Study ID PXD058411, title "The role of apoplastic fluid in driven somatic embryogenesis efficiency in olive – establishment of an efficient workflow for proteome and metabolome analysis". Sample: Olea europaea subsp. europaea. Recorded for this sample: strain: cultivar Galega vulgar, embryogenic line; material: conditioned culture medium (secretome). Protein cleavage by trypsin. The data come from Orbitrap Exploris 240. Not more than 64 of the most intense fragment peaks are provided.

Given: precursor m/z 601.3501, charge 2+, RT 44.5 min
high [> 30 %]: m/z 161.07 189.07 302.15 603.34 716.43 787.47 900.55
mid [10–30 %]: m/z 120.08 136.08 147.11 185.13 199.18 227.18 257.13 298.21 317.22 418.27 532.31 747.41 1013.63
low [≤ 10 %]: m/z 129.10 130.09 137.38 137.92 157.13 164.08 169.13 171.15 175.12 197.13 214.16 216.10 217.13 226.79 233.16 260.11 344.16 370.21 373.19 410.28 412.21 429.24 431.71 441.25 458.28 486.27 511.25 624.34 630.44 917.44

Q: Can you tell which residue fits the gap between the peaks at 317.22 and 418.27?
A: Gap of 101.05 observed, consistent with residue mass 101.05 for threonine (T).

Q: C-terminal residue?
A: It is lysine (K).

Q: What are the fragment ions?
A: 129.10 -> y1-H2O | 130.09 -> y1-NH3 | 147.11 -> y1 | 157.13 -> LA-CO internal | 161.07 -> a2 | 185.13 -> LA internal | 189.07 -> b2 | 199.18 -> LL-CO internal | 227.18 -> LL internal | 298.21 -> LLA internal | 302.15 -> b3 | 317.22 -> y3 | 418.27 -> y4 | 458.28 -> a5 | 486.27 -> b5 | 532.31 -> y5 | 603.34 -> y6 | 716.43 -> y7 | 787.47 -> y8 | 900.55 -> y9 | 1013.63 -> y10

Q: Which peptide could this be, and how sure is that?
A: GMLLALANTGIK
Confidence in the match: secure, 99%

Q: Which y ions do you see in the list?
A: y1, y3, y4, y5, y6, y7, y8, y9 and y10.

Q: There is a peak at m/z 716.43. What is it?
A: m/z 716.43 represents y7, namely the last 7 residues (LANTGIK), charge 1+.

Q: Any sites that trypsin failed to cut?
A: None present.